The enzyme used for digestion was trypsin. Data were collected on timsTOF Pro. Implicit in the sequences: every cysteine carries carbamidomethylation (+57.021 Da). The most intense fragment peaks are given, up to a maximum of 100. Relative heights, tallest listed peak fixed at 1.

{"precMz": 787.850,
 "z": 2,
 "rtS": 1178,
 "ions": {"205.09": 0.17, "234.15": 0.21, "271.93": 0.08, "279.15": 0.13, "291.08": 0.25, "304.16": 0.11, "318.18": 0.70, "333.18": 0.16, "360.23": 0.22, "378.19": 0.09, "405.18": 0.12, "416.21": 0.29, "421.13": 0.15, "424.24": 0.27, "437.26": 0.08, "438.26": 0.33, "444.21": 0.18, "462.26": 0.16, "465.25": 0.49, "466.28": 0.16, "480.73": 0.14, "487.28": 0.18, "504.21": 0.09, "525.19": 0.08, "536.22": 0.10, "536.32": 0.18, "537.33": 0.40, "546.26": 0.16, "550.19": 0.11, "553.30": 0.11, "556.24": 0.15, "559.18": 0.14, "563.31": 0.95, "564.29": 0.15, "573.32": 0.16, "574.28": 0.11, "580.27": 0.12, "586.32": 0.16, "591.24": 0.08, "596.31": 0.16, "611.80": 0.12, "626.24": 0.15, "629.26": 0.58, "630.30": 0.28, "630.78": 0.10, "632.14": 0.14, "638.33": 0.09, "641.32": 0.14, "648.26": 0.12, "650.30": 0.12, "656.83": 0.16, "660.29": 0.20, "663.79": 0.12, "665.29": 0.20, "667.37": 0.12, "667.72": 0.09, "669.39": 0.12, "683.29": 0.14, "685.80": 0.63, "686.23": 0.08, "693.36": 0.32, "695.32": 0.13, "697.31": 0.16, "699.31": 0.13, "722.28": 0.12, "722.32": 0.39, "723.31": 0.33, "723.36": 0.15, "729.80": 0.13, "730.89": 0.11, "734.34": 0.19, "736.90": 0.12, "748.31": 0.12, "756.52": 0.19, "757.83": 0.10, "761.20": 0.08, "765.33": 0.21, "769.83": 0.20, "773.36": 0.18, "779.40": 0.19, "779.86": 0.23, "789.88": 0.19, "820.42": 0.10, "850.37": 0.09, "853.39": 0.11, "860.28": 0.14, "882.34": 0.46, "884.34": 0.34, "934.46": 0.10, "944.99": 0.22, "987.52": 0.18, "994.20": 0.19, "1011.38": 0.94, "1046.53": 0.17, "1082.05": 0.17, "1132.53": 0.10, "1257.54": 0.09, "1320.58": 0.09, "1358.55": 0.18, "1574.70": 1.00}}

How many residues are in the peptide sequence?
The peptide is 14 residues long.

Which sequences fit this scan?
1. GFLFVECGSMNDAK, high

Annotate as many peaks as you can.
205.09,b2
318.18,b3
333.18,y3
465.25,b4
629.26,y11++
648.26,y6-NH3
665.29,y6
685.80,y12++
693.36,b6
722.32,y7
853.39,b7
882.34,y8
1011.38,y9
1257.54,y11

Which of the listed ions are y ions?
y3, y6, y7, y8, y9, y11 and y12.

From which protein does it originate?
Eukaryotic translation initiation factor 3 subunit B (PRT1, P06103), residues 125 to 138.